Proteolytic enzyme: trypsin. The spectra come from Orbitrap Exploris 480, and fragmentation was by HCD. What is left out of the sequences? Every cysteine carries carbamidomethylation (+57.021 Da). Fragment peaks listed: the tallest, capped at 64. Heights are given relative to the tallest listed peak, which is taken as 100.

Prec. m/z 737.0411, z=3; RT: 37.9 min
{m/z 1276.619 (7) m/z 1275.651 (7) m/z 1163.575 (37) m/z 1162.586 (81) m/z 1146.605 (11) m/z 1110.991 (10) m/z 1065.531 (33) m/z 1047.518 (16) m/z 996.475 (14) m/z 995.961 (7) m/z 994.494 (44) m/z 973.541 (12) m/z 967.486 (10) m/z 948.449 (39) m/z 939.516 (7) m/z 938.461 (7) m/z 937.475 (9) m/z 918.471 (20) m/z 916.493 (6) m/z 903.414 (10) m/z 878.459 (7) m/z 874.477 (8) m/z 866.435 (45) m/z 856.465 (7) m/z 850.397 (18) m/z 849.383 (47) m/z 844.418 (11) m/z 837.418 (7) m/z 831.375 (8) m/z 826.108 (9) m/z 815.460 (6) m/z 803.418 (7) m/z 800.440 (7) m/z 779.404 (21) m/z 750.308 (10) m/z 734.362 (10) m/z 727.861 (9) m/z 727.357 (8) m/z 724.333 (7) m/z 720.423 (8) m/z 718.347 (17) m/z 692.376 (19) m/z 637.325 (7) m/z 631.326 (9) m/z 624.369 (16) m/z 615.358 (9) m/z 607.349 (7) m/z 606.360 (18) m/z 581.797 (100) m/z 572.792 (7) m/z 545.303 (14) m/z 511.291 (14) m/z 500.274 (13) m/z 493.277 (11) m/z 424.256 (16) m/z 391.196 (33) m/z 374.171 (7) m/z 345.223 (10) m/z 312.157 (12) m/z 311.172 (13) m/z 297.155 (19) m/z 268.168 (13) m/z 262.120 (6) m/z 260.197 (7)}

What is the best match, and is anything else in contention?
VDVQEFMVVPAGASSFAEGLR
Confidence in the match: 0.90

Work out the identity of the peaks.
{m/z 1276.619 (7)[unknown] m/z 1275.651 (7)[unknown] m/z 1163.575 (37)[unknown] m/z 1162.586 (81)[y12] m/z 1146.605 (11)[unknown] m/z 1110.991 (10)[unknown] m/z 1065.531 (33)[y11] m/z 1047.518 (16)[b9] m/z 996.475 (14)[unknown] m/z 995.961 (7)[unknown] m/z 994.494 (44)[y10] m/z 973.541 (12)[unknown] m/z 967.486 (10)[unknown] m/z 948.449 (39)[b8] m/z 939.516 (7)[unknown] m/z 938.461 (7)[unknown] m/z 937.475 (9)[y9] m/z 918.471 (20)[unknown] m/z 916.493 (6)[unknown] m/z 903.414 (10)[unknown] m/z 878.459 (7)[unknown] m/z 874.477 (8)[unknown] m/z 866.435 (45)[y8] m/z 856.465 (7)[unknown] m/z 850.397 (18)[unknown] m/z 849.383 (47)[b7] m/z 844.418 (11)[unknown] m/z 837.418 (7)[unknown] m/z 831.375 (8)[b7-H2O] m/z 826.108 (9)[unknown] m/z 815.460 (6)[unknown] m/z 803.418 (7)[unknown] m/z 800.440 (7)[unknown] m/z 779.404 (21)[y7] m/z 750.308 (10)[unknown] m/z 734.362 (10)[unknown] m/z 727.861 (9)[unknown] m/z 727.357 (8)[unknown] m/z 724.333 (7)[unknown] m/z 720.423 (8)[unknown] m/z 718.347 (17)[b6] m/z 692.376 (19)[y6] m/z 637.325 (7)[unknown] m/z 631.326 (9)[y13²⁺] m/z 624.369 (16)[unknown] m/z 615.358 (9)[unknown] m/z 607.349 (7)[unknown] m/z 606.360 (18)[unknown] m/z 581.797 (100)[y12²⁺] m/z 572.792 (7)[y12-H2O²⁺] m/z 545.303 (14)[y5] m/z 511.291 (14)[unknown] m/z 500.274 (13)[unknown] m/z 493.277 (11)[unknown] m/z 424.256 (16)[unknown] m/z 391.196 (33)[unknown] m/z 374.171 (7)[unknown] m/z 345.223 (10)[y3] m/z 312.157 (12)[unknown] m/z 311.172 (13)[unknown] m/z 297.155 (19)[internal-PAGA] m/z 268.168 (13)[internal-VPA] m/z 262.120 (6)[unknown] m/z 260.197 (7)[unknown]}